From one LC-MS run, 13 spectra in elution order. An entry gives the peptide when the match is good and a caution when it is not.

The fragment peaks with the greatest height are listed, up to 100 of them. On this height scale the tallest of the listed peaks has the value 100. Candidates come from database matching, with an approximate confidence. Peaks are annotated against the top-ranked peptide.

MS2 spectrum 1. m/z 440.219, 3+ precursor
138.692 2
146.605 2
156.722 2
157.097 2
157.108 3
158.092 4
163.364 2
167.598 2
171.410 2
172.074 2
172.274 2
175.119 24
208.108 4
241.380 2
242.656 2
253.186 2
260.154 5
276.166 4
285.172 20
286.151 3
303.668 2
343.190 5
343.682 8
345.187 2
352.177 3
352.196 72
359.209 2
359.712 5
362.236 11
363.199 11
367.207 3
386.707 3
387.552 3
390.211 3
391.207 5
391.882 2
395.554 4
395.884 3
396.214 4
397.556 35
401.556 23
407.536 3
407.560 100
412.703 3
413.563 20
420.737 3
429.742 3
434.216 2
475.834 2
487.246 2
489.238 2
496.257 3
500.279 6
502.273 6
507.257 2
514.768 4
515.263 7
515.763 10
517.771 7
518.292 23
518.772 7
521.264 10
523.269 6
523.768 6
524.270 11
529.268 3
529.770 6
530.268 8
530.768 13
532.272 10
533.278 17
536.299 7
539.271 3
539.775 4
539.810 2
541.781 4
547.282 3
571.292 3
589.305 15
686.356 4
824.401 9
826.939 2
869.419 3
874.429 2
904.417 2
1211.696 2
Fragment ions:
157.11	y1-H2O
158.09	y1-NH3
175.12	y1
260.15	y4^2
276.17	y2
303.67	y5^2
343.19	y6-H2O^2
343.68	y6-NH3^2
345.19	y3-H2O
352.20	y6^2
362.24	b1
363.20	y3
386.71	y7-H3PO4^2
407.56	parent-H3PO4^3
429.74	b6-H3PO4^2
434.22	parent-H2O^3
502.27	y4-NH3
518.29	b3-H3PO4
589.31	y5-NH3
686.36	y6-NH3
Likeliest peptide: (tmtpro)-GSS(ph)PSRSTR - 0.95

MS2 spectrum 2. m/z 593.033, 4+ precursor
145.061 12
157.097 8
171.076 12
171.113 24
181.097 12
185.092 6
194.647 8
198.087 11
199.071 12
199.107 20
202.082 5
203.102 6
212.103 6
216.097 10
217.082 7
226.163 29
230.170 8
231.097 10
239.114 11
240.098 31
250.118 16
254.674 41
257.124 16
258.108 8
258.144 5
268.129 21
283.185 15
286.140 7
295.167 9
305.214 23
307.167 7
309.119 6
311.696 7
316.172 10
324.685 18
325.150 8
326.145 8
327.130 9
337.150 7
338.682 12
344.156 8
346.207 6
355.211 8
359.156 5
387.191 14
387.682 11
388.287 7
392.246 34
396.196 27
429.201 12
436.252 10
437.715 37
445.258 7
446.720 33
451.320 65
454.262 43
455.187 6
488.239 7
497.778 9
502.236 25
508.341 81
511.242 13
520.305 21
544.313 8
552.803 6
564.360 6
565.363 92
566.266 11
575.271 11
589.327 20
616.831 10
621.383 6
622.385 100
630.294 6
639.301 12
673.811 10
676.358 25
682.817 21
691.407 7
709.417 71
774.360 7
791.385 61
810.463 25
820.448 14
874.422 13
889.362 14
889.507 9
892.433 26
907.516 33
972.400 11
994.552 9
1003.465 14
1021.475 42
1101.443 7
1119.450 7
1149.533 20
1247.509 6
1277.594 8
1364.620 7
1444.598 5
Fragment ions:
145.06	int. SG
157.10	int. SP-CO
171.11	int. PT-CO
181.10	int. PT-H2O
185.09	int. SP
198.09	int. QS-H2O
199.07	int. DT-H2O
199.11	int. PT
202.08	int. SGG
203.10	int. TE-CO
216.10	int. QS
217.08	int. DT
226.16	y1^2
231.10	int. TE
240.10	int. EQ-H2O
254.67	y2^2
257.12	int. QQ
258.11	int. EQ
268.13	int. SPT-H2O
283.19	y3^2
286.14	int. SPT
305.21	tag ion
311.70	y4^2
326.15	int. QQS-H2O
344.16	int. QQS
346.21	y5-H2O^2
355.21	y5^2
359.16	int. TEQ
392.25	b1
445.26	y7-H2O^2
451.32	y1
454.26	y7^2
497.78	y8^2
508.34	y2
520.31	b2
552.80	y9-H2O^2
565.36	y3
589.33	b3-H3PO4
616.83	y10-H2O^2
622.39	y4
676.36	b4-H3PO4
691.41	y5-H2O
709.42	y5
791.39	b5-H3PO4
810.46	y6
889.36	b5
889.51	y7-H2O
892.43	b6-H3PO4
907.52	y7
972.40	b6-H2O
994.55	y8
1021.48	b7-H3PO4
1101.44	b7-H2O
1119.45	b7
1149.53	b8-H3PO4
1247.51	b8
1277.59	b9-H3PO4
1364.62	b10-H3PO4
1444.60	b10-H2O
Likeliest peptide: (tmtpro)-SQS(ph)SDTEQQSPTSGGGK(tmtpro) - 0.95

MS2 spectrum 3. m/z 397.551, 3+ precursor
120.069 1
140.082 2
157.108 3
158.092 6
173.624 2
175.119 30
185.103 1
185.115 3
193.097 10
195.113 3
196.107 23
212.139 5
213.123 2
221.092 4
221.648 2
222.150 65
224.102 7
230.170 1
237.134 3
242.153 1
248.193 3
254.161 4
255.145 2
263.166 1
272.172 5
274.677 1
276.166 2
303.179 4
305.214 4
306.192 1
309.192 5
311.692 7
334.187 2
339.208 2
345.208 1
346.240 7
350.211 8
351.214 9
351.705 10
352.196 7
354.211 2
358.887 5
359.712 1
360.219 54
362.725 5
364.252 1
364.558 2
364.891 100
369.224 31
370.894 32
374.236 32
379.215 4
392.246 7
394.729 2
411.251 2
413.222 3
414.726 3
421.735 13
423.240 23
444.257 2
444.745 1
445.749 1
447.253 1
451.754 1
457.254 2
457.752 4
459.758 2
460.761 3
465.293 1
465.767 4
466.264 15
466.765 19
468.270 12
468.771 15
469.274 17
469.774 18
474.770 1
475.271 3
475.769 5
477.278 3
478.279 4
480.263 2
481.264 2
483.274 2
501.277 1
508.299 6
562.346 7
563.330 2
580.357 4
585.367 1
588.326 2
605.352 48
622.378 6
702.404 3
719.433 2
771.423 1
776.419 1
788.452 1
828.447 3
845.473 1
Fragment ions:
157.11	y1-H2O
158.09	y1-NH3
175.12	y1
185.12	y3^2
195.11	int. PP
254.16	y2-H2O
255.15	y2-NH3
263.17	y4^2
272.17	y2
303.18	y5-NH3^2
305.21	tag ion
311.69	y5^2
351.21	y3-H2O
351.71	y6-NH3^2
352.20	y3-NH3
360.22	y6^2
362.73	b4-H3PO4^2
364.89	parent-H3PO4^3
369.22	y3
411.25	b5-H3PO4^2
508.30	y4-NH3
605.35	y5-NH3
622.38	y5
702.40	y6-NH3
719.43	y6
Likeliest peptide: (tmtpro)-S(ph)PPRPPR - 0.99

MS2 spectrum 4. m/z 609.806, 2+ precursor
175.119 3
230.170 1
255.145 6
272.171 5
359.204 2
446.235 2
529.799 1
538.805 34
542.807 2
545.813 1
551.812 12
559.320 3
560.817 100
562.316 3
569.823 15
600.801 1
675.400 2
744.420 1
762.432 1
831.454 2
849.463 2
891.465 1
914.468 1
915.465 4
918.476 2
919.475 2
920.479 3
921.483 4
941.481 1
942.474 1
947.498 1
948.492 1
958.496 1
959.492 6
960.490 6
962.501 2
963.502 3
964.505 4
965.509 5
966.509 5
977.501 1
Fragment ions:
175.12	y1
255.15	y2-NH3
272.17	y2
359.20	y3
446.24	y4
559.32	y5
560.82	parent-H3PO4^2
562.32	b3-H3PO4
600.80	parent-H2O^2
675.40	b4-H3PO4
762.43	b5-H3PO4
849.46	b6-H3PO4
Likeliest peptide: (tmtpro)-S(ph)TSLSSPR - 0.50 / (tmtpro)-STS(ph)LSSPR - 0.35 / (tmtpro)-ST(ph)SLSSPR - 0.15
Too few site-determining ions to place the modification firmly.

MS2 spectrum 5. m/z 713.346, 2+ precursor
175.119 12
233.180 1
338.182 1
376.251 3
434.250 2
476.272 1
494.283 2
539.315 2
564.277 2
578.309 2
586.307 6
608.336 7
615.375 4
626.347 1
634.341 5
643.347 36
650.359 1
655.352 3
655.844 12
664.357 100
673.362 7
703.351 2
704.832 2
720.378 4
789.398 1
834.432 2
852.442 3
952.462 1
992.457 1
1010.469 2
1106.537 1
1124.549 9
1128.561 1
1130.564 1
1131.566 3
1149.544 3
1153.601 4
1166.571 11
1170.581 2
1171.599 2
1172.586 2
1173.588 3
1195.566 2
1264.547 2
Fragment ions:
175.12	y1
376.25	b1
476.27	y3-H2O
494.28	y3
539.32	b2
608.34	b3-H3PO4
664.36	parent-H3PO4^2
703.35	y5-NH3
704.83	parent-NH3^2
720.38	y5
789.40	y6-H3PO4
834.43	b5-H3PO4
952.46	y7-H3PO4
1153.60	b7-H3PO4
Likeliest peptide: (tmtpro)-AYS(ph)PEYRR - 0.98

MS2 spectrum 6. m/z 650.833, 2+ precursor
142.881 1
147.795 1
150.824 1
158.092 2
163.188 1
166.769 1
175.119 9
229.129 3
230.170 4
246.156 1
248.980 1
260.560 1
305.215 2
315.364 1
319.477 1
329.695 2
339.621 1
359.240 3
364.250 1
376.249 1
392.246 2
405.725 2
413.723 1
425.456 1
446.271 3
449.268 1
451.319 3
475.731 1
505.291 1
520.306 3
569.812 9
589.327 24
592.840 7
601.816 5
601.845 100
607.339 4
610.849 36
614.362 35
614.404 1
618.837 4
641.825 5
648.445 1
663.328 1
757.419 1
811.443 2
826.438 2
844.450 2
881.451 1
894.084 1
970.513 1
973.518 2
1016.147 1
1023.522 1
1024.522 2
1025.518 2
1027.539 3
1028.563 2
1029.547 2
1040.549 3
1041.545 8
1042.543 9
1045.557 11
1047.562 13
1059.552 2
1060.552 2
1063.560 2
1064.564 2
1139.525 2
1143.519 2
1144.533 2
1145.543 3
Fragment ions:
158.09	y1-NH3
175.12	y1
229.13	y2-NH3
246.16	y2
305.22	tag ion
359.24	y3
364.25	a1
392.25	b1
446.27	y4
449.27	b2
520.31	b3
589.33	b4-H3PO4
601.85	parent-H3PO4^2
614.36	y6
641.83	parent-H2O^2
757.42	b6-H3PO4
811.44	y9-H3PO4
844.45	b7-H3PO4
1028.56	b9-H3PO4
Likeliest peptide: (tmtpro)-SGAS(ph)PASLAR - 0.99

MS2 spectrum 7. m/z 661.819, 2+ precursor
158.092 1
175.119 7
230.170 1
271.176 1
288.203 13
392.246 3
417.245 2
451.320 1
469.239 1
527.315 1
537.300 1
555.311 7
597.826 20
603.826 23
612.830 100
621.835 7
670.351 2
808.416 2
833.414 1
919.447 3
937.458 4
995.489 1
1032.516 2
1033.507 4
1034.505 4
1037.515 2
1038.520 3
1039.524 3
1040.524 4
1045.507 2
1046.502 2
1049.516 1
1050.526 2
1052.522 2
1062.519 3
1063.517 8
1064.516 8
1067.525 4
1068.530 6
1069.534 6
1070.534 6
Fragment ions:
158.09	y1-NH3
175.12	y1
271.18	y2-NH3
288.20	y2
392.25	b1
417.25	y3
527.32	a2
537.30	b2-H2O
555.31	b2
612.83	parent-H3PO4^2
670.35	y6-H3PO4
808.42	b5-H3PO4
833.41	y7-H3PO4
937.46	b6-H3PO4
Likeliest peptide: (tmtpro)-SYPS(ph)SELR - 0.50 / (tmtpro)-SYPSS(ph)ELR - 0.45
Too few site-determining ions to place the modification firmly.

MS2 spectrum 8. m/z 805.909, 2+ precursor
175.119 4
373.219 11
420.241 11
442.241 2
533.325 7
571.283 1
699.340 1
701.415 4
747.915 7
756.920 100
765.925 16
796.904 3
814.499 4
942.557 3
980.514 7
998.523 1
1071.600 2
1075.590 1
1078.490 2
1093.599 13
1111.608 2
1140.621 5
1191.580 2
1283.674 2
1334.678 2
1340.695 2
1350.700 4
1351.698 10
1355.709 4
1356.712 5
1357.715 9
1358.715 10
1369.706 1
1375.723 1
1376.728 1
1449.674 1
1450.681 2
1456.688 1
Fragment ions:
175.12	y1
373.22	y3
420.24	b1
442.24	y4-H3PO4
533.33	b2
571.28	y5-H3PO4
699.34	y6-H3PO4
701.42	b4
756.92	parent-H3PO4^2
796.90	parent-H2O^2
814.50	b5
942.56	b6
980.51	y9-H3PO4
1071.60	b7
1078.49	y9
1093.60	y10-H3PO4
1140.62	b8-H3PO4
1191.58	y10
Likeliest peptide: (tmtpro)-DLPAIQES(ph)PTR - 0.99

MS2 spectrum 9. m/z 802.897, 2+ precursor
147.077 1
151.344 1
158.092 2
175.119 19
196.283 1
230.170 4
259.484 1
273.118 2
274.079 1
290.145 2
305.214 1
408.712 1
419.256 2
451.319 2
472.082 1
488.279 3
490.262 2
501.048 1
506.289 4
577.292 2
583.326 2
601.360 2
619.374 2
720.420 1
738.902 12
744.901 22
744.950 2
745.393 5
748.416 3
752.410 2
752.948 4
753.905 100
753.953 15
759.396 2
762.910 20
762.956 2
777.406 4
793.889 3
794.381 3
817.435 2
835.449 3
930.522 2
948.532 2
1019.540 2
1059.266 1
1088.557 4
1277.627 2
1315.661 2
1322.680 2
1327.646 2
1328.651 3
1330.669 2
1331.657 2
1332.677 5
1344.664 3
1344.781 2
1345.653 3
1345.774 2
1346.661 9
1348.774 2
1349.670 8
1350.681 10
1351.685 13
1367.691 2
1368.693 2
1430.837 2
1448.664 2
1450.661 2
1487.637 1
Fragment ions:
158.09	y1-NH3
175.12	y1
273.12	y2-NH3
290.15	y2
305.21	tag ion
419.26	b1
488.28	b2-H2O
490.26	y4
506.29	b2
601.36	b3-H2O
619.37	b3
720.42	a4
748.42	b4
753.91	parent-H3PO4^2
759.40	y7-H3PO4
793.89	parent-H2O^2
794.38	parent-NH3^2
817.44	b5-H2O
835.45	b5
930.52	b6-H2O
948.53	b6
1088.56	y10-H3PO4
1315.66	b9
Likeliest peptide: (tmtpro)-NSLESIS(ph)SIDR - 0.70 / (tmtpro)-NSLES(ph)ISSIDR - 0.25
Too few site-determining ions to place the modification firmly.

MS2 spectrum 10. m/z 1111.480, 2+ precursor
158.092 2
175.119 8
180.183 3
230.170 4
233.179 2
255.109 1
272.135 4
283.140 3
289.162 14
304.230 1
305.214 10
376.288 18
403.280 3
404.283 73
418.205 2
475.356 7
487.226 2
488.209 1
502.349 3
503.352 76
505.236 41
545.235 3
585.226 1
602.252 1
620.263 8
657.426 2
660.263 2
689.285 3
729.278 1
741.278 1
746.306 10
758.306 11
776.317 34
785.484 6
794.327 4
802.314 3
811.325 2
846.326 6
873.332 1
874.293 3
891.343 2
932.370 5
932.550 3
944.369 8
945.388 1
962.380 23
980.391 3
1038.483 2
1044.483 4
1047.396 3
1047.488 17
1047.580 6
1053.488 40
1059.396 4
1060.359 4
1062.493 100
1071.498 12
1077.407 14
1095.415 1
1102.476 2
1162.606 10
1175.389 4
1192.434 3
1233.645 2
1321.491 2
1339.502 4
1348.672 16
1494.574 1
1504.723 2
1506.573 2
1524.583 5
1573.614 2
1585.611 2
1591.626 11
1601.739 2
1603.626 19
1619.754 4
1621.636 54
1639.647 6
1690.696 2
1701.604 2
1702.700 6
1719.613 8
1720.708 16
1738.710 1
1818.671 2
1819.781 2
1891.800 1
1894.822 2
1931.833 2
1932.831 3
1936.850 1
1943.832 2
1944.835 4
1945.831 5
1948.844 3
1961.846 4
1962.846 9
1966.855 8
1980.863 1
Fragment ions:
158.09	y1-NH3
175.12	y1
272.14	y2-NH3
283.14	int. PGQ
289.16	y2
305.21	tag ion
376.29	a1
404.28	b1
418.21	y3
475.36	a2
487.23	y4-H2O
488.21	y4-NH3
503.35	b2
505.24	y4
545.24	int. PGQFD
602.25	y5-H2O
620.26	y5
657.43	b4
660.26	int. PGQFDD
689.29	y6-H3PO4
776.32	y7-H3PO4
785.48	b5
811.33	y15-H3PO4^2
874.29	y7
891.34	y8-H3PO4
932.55	b6
962.38	y9-H3PO4
1047.58	b7
1060.36	y9
1062.49	parent-H3PO4^2
1077.41	y10-H3PO4
1102.48	parent-H2O^2
1162.61	b8
1175.39	y10
1192.43	y11-H3PO4
1233.65	b9
1339.50	y12-H3PO4
1348.67	b10
1504.72	b12-H3PO4
1524.58	y14-H3PO4
1619.75	b13-H3PO4
1621.64	y15-H3PO4
1701.60	y15-H2O
1719.61	y15
1720.71	y16-H3PO4
1818.67	y16
Likeliest peptide: (tmtpro)-VVPGQFDDADSS(ph)DSENR - 0.85 / (tmtpro)-VVPGQFDDADS(ph)SDSENR - 0.15
Too few site-determining ions to place the modification firmly.

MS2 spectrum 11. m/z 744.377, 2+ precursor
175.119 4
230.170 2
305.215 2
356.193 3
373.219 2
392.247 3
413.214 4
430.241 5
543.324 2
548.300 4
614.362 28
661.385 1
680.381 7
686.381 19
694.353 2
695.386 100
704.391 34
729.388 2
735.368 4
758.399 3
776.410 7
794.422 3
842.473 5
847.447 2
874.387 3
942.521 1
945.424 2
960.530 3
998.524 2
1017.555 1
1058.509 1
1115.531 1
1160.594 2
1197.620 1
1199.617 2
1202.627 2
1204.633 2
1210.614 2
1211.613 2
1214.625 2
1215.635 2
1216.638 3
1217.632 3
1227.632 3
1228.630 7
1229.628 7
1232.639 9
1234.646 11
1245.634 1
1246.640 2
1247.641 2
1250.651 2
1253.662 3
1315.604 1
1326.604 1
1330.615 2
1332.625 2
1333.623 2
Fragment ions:
175.12	y1
305.22	tag ion
356.19	y3-NH3
373.22	y3
392.25	b1
413.21	y4-NH3
430.24	y4
543.32	y5
548.30	b3-H3PO4
614.36	y6
661.39	b4-H3PO4
695.39	parent-H3PO4^2
729.39	y7
735.37	parent-H2O^2
776.41	b5-H3PO4
842.47	y8
847.45	b6-H3PO4
874.39	b5
945.42	b6
960.53	b7-H3PO4
998.52	y10-H3PO4
1017.56	b8-H3PO4
1058.51	b7
1115.53	b8
Likeliest peptide: (tmtpro)-SSS(ph)LDALGPTR - 0.60 / (tmtpro)-SS(ph)SLDALGPTR - 0.40
Too few site-determining ions to place the modification firmly.

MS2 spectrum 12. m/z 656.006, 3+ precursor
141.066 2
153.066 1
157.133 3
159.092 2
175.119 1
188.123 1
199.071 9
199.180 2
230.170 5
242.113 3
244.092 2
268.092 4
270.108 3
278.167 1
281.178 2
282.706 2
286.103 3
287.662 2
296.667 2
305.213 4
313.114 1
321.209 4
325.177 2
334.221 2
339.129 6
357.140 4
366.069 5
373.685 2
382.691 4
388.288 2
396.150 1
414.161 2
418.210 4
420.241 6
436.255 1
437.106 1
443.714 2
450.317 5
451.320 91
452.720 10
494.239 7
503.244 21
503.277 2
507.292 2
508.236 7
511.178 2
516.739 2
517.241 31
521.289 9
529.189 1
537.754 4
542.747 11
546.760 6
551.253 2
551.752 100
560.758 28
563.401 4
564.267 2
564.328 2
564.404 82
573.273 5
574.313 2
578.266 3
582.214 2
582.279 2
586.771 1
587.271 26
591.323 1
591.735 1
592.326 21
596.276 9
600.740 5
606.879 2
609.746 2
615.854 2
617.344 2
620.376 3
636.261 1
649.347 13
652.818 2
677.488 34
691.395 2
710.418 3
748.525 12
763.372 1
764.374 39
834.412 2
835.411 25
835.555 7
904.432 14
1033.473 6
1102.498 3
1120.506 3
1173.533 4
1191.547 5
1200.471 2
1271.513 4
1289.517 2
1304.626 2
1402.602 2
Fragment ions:
244.09	int. AGD
282.71	y2^2
305.21	tag ion
420.24	b1
451.32	y1
503.28	b2-H2O
521.29	b2
564.33	a3
564.40	y2
574.31	b3-H2O
592.33	b3
649.35	b4
677.49	y3
748.53	y4
764.37	b5
835.41	b6
835.56	y5
904.43	b7-H3PO4
1033.47	b8-H3PO4
1120.51	b9-H3PO4
1191.55	b10-H3PO4
1200.47	b9-H2O
1271.51	b10-H2O
1289.52	b10
1304.63	b11-H3PO4
1402.60	b11
Likeliest peptide: (tmtpro)-DTAGDAS(ph)ESALLK(tmtpro) - 0.99

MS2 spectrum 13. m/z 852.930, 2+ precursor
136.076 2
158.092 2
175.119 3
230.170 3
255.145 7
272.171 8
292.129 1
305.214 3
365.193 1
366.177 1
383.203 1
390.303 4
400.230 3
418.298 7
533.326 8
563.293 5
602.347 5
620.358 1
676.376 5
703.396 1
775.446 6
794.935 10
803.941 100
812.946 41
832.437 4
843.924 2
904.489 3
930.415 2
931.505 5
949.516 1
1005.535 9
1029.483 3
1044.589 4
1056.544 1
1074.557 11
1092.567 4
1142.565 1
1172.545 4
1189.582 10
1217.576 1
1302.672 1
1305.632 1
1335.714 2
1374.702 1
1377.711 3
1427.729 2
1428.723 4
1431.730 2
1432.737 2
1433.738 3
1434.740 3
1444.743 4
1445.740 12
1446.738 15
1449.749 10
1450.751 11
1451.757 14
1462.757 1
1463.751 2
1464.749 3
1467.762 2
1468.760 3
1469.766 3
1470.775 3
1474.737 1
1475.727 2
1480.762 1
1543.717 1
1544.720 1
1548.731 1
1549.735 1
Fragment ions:
136.08	Imm-Y
158.09	y1-NH3
175.12	y1
255.15	y2-NH3
272.17	y2
292.13	int. YQ
305.21	tag ion
383.20	y3-NH3
390.30	a1
400.23	y3
418.30	b1
533.33	b2
563.29	y4
602.35	b3-H3PO4
676.38	y5
703.40	b4-H3PO4
775.45	y6
803.94	parent-H3PO4^2
832.44	b5-H3PO4
843.92	parent-H2O^2
904.49	y7
930.42	b5
931.51	b6-H3PO4
1005.54	y8
1029.48	b6
1044.59	b7-H3PO4
1074.56	y9-H3PO4
1142.57	b7
1172.55	y9
1189.58	y10-H3PO4
1305.63	b8
1335.71	b9-H3PO4
Likeliest peptide: (tmtpro)-IDS(ph)TEVIYQPR - 0.95

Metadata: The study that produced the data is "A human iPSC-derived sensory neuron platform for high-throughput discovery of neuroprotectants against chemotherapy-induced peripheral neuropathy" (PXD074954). The specimen is from Homo sapiens. SDS lysis, reduction/alkylation, methanol/chloroform precipitation, Lys-C/trypsin digestion, Fe-NTA phosphopeptide enrichment, TMTpro 18plex labelling, high-pH reversed-phase fractionation into 24 fractions, LC-MS/MS on Orbitrap Ascend. Sample details: run type: fraction series; extract: Fe-NTA phosphopeptide enrichment; fraction: 21. Digestion of the proteins employed trypsin. Fragmentation by HCD; spectra measured on Orbitrap Ascend.